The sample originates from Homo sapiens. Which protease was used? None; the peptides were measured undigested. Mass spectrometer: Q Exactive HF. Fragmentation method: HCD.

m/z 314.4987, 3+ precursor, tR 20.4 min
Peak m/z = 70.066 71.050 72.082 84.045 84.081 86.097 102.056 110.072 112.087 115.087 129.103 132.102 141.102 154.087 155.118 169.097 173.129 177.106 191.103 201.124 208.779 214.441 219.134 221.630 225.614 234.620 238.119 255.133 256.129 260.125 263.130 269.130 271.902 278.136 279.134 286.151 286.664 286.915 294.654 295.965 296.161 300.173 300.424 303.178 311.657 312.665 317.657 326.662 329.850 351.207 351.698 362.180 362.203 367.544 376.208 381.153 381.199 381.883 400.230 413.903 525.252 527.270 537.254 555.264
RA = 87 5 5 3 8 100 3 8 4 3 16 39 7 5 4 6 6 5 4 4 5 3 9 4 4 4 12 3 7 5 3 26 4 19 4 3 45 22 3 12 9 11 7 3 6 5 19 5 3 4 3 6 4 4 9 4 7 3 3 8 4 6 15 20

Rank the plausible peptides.
RSHSSPASL
Confidence in the match: 0.99

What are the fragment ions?
70.066 immonium P
86.097 immonium L/I
110.072 immonium H
112.087 immonium R-NH3
132.102 y1
141.102 internal-PA-CO
169.097 internal-PA
191.103 b3++
201.124 y2-H2O
219.134 y2
225.614 b4-H2O++
234.620 b4++
238.119 internal-SPA-H2O
256.129 internal-SPA
269.130 b5-H2O++
278.136 b5++
317.657 b6-H2O++
326.662 b6++
362.180 b7++
381.199 b3
527.270 a5
537.254 b5-H2O
555.264 b5